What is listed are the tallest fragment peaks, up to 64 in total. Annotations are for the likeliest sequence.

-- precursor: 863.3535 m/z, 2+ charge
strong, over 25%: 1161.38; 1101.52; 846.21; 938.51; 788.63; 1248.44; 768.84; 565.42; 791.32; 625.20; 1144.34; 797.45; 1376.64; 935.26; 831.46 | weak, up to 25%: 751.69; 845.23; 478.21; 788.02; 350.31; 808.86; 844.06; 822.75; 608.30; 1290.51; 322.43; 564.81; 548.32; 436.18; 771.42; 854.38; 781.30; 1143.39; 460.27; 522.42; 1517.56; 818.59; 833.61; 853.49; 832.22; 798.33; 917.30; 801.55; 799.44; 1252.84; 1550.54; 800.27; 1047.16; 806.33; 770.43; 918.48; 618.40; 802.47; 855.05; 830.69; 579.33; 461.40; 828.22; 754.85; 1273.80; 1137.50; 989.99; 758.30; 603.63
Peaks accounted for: 350.31 y3 +C(+57.02)GN, 478.21 y4 +Q, 625.20 y5 +M(+15.99), 788.02 y6 +Y, 935.26 y7 +F, 1161.38 y9 +PE, 1290.51 y10 +E, 1517.56 y12 +LN, 322.43 b3 +AHL, 436.18 b4 +N, 565.42 b5 +E, 791.32 b7 +PE, 938.51 b8 +F, 1101.52 b9 +Y, 1248.44 b10 +M(+15.99), 1376.64 b11 +Q, 768.84 b12²⁺ +C(+57.02), 797.45 b13²⁺ +G, 460.27 y4-H2O, 608.30 y5-NH3, 770.43 y6-H2O, 771.42 y6-NH3, 917.30 y7-H2O, 1143.39 y9-H2O, 548.32 b5-NH3, 854.38 p-H2O²⁺
Sequence: AHLNEPEFYM(+15.99)QC(+57.02)GN [near certain, 99%]
Molecular formula: C73H104N20O25S2
Theoretical neutral mass: 1724.6923 Da
Precursor error: +0.1 ppm
Share of listed intensity explained: 63%
Bond coverage: 11 of 13
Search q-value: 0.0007
Observed mass: 1724.692 Da
Specificity: one end was not made by the enzyme
Residues whose order the peaks leave open: A1-H2, P6-E7

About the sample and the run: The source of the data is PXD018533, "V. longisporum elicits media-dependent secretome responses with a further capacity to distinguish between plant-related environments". The sample under study is from Verticillium longisporum. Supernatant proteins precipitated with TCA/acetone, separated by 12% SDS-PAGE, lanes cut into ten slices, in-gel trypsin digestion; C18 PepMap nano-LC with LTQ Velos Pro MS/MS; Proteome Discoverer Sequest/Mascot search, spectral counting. Experimental condition: strain: Vl43; material: culture supernatant (exoproteome); medium: simulated xylem medium; time: 4 days in test medium after 4 days pre-culture. The protease here was trypsin. Fragmentation was carried out by CID, with LTQ Orbitrap Velos as the instrument. Fragment m/z values are accurate only to about 0.5.